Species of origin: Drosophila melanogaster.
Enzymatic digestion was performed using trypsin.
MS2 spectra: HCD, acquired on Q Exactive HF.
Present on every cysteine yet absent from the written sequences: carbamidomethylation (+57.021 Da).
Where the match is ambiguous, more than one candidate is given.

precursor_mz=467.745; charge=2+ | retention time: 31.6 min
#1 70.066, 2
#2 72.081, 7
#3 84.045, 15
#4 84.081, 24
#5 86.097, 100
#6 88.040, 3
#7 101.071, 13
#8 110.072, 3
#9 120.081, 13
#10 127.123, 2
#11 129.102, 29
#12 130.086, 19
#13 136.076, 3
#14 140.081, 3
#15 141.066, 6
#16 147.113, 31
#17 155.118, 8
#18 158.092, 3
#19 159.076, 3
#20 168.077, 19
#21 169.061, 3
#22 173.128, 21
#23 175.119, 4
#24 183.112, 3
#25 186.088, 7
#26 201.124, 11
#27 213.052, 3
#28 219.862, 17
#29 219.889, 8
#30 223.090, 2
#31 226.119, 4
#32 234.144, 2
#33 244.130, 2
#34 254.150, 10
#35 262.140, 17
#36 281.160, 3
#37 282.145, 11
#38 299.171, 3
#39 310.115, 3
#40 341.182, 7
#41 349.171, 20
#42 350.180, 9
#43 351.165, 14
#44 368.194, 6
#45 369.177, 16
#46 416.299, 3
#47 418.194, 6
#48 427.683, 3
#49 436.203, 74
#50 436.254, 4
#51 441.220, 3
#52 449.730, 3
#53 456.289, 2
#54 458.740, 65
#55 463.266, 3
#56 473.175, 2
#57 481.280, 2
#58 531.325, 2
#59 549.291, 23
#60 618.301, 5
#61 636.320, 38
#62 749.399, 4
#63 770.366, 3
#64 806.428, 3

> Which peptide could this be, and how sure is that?
#1 QGLSISSDK (high)

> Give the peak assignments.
{"immonium L/I": 86.10, "y4": 436.20, "p-H2O^2+": 458.74, "y6": 636.32, "y1": 147.11, "y1-H2O": 129.10, "immonium K-NH3": 84.08, "y5": 549.29, "int LS-CO": 173.13, "y3": 349.17, "b2-H2O": 168.08, "y1-NH3": 130.09, "y2": 262.14, "b4-NH3": 369.18, "immonium Q-NH3": 84.05, "a1": 101.07, "b3-NH3": 282.15, "int LS": 201.12, "b2": 186.09, "b4-H2O": 368.19, "y4-H2O": 418.19, "y7": 749.40, "b8-H2O": 770.37, "immonium D": 88.04, "b3": 299.17, "a2": 158.09, "b2-NH3": 169.06, "b3-H2O": 281.16, "y8": 806.43, "int LS-H2O": 183.11, "b5-H2O": 481.28, "y2-H2O": 244.13}